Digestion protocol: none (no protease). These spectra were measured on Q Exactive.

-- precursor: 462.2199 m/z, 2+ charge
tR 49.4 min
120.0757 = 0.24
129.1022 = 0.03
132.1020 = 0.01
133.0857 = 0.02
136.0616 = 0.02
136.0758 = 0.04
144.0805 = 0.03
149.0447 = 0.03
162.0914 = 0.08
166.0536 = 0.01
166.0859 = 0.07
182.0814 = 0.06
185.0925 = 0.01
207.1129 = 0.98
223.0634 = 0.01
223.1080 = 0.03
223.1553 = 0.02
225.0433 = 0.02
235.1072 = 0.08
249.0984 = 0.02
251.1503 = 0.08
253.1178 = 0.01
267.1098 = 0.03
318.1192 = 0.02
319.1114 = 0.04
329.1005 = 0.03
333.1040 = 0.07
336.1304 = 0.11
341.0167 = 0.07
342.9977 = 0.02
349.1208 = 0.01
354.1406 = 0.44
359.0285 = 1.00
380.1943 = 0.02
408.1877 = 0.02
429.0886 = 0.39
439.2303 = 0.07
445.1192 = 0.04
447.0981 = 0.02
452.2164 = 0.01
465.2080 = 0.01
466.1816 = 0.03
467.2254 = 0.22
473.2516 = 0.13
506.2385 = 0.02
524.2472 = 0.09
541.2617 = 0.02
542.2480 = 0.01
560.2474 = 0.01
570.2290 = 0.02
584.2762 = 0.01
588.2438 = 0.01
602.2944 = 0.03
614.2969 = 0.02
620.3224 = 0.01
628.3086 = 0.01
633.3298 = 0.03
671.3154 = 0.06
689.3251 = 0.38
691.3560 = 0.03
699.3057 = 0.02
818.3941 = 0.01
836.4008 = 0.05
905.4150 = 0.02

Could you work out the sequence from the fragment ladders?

For the precursor at m/z 462.2199 in charge state 2+, the neutral mass is 922.425 Da.

y ladder (C-terminus first), start = water + proton (19.018):
y1 166.0859: +147.0681 = F
y2 223.1080: +57.0221 = G
y4 473.2516: +250.1436 = a gap that fits H + L/I (order open)
y5 602.2944: +129.0428 = E
y6 689.3251: +87.0307 = S
y7 836.4008: +147.0757 = F
What remains between the final y ion and the whole peptide (MH+)? 87.03 = S

In the b series, reading runs from the N-terminus and begins at a proton (1.007):
b2 235.1072: +234.0999 = a gap that fits A + Y, or F + S, or H + P (order open)
b? 588.2438: +353.1366 = unidentified residues
Mass difference, last b ion to MH+ minus H2O: 317.18 = unidentified residues

Across the two ladders, b 588.2438 to the complement of y 473.2516: 137.06 = H
Across the two ladders, b 588.2438 to the complement of y 223.1080: 113.09 = L/I

Assigned peptide SFSEHLGF, theoretical mass 922.418 Da. The ladders do not distinguish L from I.

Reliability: 0.99
Explained peaks: y1 at 166.0859; y2 at 223.1080; y4 at 473.2516; y5 at 602.2944; y6 at 689.3251; y7 at 836.4008; b2 at 235.1072; b5 at 588.2438; y5-H2O at 584.2762; y6-H2O at 671.3154; y7-H2O at 818.3941; b5-H2O at 570.2290; a2 at 207.1129; a5 at 560.2474; int(SEH-H2O) at 336.1304; int(SEH) at 354.1406; int(EHL) at 380.1943; int(SEHL) at 467.2254